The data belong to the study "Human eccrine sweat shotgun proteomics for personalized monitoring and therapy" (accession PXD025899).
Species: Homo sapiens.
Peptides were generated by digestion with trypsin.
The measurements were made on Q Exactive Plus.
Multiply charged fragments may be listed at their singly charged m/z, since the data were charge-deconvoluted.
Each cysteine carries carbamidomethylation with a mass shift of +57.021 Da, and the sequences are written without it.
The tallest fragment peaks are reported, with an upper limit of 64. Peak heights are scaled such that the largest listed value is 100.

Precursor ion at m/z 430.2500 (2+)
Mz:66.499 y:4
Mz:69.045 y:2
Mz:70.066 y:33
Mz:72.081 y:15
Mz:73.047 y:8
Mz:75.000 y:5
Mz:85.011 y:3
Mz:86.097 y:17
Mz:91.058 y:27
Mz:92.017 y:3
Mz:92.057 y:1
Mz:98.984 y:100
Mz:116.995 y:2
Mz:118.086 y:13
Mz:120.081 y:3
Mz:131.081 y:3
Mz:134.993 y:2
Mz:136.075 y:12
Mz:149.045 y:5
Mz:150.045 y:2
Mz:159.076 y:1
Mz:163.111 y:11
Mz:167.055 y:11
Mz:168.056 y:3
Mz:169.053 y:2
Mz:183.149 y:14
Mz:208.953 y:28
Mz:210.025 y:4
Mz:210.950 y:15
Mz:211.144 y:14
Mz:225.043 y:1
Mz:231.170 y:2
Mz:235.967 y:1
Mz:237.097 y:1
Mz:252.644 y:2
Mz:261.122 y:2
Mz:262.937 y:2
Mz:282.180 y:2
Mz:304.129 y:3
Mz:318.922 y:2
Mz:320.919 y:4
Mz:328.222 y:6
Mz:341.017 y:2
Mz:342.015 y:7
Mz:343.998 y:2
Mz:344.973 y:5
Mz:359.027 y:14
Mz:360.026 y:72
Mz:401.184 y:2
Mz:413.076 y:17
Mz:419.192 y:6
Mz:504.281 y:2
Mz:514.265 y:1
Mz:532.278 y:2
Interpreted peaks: {"118.086": "y1", "231.170": "y2", "328.222": "y3", "159.076": "b2", "419.192": "b4", "532.278": "b5", "304.129": "b3-H2O", "401.184": "b4-H2O", "514.265": "b5-H2O", "131.081": "a2", "504.281": "a5", "70.066": "imm P", "72.081": "imm V", "86.097": "imm L/I", "136.075": "imm Y"}
Top hit: ASYPIPLV
Reliability: 0.75